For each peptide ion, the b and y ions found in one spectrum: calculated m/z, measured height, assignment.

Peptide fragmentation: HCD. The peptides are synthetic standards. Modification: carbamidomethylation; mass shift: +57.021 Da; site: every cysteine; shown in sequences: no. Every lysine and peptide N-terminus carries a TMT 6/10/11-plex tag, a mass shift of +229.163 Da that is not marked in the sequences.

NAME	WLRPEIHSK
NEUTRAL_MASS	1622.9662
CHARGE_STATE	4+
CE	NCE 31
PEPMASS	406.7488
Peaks
456.27:100 <b5^2>|463.31:64 <y2>|512.81:40 <b6^2>|376.28:24 <y1>|300.69:10 <y3^2>
581.34:9 <b7^2>|343.22:8 <b3^2>|416.91:8 <b8^3>|387.90:7 <b7^3>|470.28:7 <y6^2>
416.25:6 <b1>|357.23:4 <y4^2>|529.33:4 <b2>|600.37:4 <y3>|232.16:3 <y2^2>
391.75:3 <b4^2>|604.87:2 <y8^2>|624.86:2 <b8^2>|911.53:2 <b5>|313.85:1 <y6^3>

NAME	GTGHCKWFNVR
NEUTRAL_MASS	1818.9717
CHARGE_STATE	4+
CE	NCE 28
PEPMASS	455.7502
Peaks
619.84:100 <y7^2>|445.26:66 <b3>|539.82:58 <y6^2>|367.21:52 <b6^3>|291.66:34 <b4^2>
535.30:26 <y4>|371.68:23 <b5^2>|721.38:23 <y5>|388.23:18 <y3>|429.23:18 <b7^3>
459.25:16 <y8^3>|582.32:14 <b4>|550.31:13 <b6^2>|175.12:11 <y1>|516.27:11 <b9^3>
478.26:9 <b8^3>|549.29:6 <b10^3>|413.56:3 <y7^3>|274.19:2 <y2>|688.37:2 <y8^2>
643.35:1 <b7^2>

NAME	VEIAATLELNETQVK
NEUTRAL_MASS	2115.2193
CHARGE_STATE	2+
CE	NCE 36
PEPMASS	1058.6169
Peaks
458.28:100 <b2>|376.28:74 <y1>|642.40:66 <b4>|571.37:57 <b3>|1056.61:51 <b8>
713.44:50 <b5>|329.24:41 <b1>|814.49:40 <b6>|475.34:34 <y2>|704.45:33 <y4>
947.54:30 <y6>|1060.62:26 <y7>|1189.66:24 <y8>|603.40:22 <y3>|1545.87:21 <y12>
1169.70:20 <b9>|1403.79:20 <y10>|1302.75:18 <y9>|927.57:17 <b7>|1474.83:17 <y11>
833.49:15 <y5>|1412.78:12 <b11>|1283.74:10 <b10>|1788.00:7 <y14>|1641.89:6 <b13>
1658.95:6 <y13>|1513.83:5 <b12>|1740.96:4 <b14>

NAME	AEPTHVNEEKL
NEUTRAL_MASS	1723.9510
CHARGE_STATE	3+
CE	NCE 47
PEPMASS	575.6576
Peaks
430.25:100 <b2>|628.35:96 <b4>|301.21:31 <b1>|527.30:27 <b3>|489.36:23 <y2>
861.49:19 <y5>|383.21:18 <b5^2>|431.25:16 <y5^2>|618.40:14 <y3>|747.45:9 <y4>
765.41:7 <b5>|960.56:6 <y6>|489.76:4 <b7^2>|432.74:2 <b6^2>|549.31:1 <y7^2>
554.29:1 <b8^2>

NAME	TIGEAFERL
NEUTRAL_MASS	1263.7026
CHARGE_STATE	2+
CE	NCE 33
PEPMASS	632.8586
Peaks
567.31:100 <b8^2>|630.37:80 <b4>|288.20:70 <y2>|701.40:70 <b5>|331.22:68 <b1>
635.35:51 <y5>|444.30:35 <b2>|977.51:32 <b7>|848.47:31 <b6>|821.42:29 <y7>
934.50:27 <y8>|501.32:11 <b3>|132.10:7 <y1>|564.31:6 <y4>|417.25:5 <y3>
764.39:4 <y6>

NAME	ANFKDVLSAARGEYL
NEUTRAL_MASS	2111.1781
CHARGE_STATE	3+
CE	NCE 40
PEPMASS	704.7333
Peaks
517.81:100 <b5^2>|979.52:37 <y9>|567.34:30 <b6^2>|1078.59:30 <y10>|301.21:25 <b1>
415.25:19 <b2>|623.88:18 <b7^2>|866.44:17 <y8>|702.92:16 <b9^2>|295.17:15 <y2>
738.43:12 <b10^2>|460.29:9 <b4^2>|562.32:8 <b3>|1193.62:8 <y11>|132.10:7 <y1>
906.50:6 <y14^2>|779.40:5 <y7>|708.37:4 <y6>|637.33:3 <y5>|775.94:3 <y12^2>
849.47:3 <y13^2>|1034.60:2 <b5>

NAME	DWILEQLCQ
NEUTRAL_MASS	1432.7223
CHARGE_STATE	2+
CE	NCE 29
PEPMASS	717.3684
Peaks
307.11:100 <y2>|1014.55:84 <b6>|1127.63:52 <b7>|757.44:50 <b4>|147.08:47 <y1>
644.36:46 <b3>|886.49:40 <b5>|420.19:13 <y3>|1287.66:12 <b8>|531.28:9 <b2>
345.20:6 <b1>|548.25:6 <y4>

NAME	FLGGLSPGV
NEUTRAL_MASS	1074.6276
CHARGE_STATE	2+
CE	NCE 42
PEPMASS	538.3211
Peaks
604.37:100 <b4>|272.16:95 <y3>|377.24:50 <b1>|717.45:39 <b5>|547.34:26 <b3>
490.32:25 <b2>|804.48:15 <b6>|175.11:10 <y2>|359.19:4 <y4>|118.09:3 <y1>

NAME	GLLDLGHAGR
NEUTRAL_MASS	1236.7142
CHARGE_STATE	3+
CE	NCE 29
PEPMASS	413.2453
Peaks
628.39:100 <b4>|497.26:49 <y5>|220.62:43 <y4^2>|303.18:42 <y3>|305.67:28 <y6^2>
400.28:27 <b2>|249.13:26 <y5^2>|440.24:23 <y4>|798.49:21 <b6>|513.36:17 <b3>
232.14:9 <y2>|610.34:8 <y6>|725.37:7 <y7>|741.47:6 <b5>|175.12:5 <y1>
287.19:4 <b1>|468.28:3 <b7^2>|363.19:2 <y7^2>|419.73:1 <y8^2>|838.45:1 <y8>

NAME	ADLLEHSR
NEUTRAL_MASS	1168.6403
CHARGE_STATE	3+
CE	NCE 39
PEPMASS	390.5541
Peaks
416.23:100 <b2>|529.32:25 <b3>|399.21:18 <y3>|262.15:15 <y2>|528.25:14 <y4>
175.12:12 <y1>|200.11:7 <y3^2>|301.21:7 <b1>|641.34:3 <y5>|642.40:3 <b4>

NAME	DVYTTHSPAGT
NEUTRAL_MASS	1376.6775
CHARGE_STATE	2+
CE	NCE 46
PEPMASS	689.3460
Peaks
345.20:100 <b1>|444.27:94 <b2>|607.33:74 <b3>|708.38:53 <b4>|809.42:26 <b5>
120.07:4 <y1>|177.09:3 <y2>|248.12:3 <y3>|517.26:3 <b7^2>|432.21:2 <y5>
473.75:2 <b6^2>|565.79:1 <b8^2>

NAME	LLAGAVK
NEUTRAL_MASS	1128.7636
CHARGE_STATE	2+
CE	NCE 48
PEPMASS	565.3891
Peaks
343.25:100 <b1>|376.28:59 <y1>|456.34:54 <b2>|584.40:35 <b4>|655.43:26 <b5>
475.34:24 <y2>|527.38:24 <b3>|674.44:24 <y5>|603.40:23 <y4>|787.52:13 <y6>
546.38:11 <y3>|754.50:5 <b6>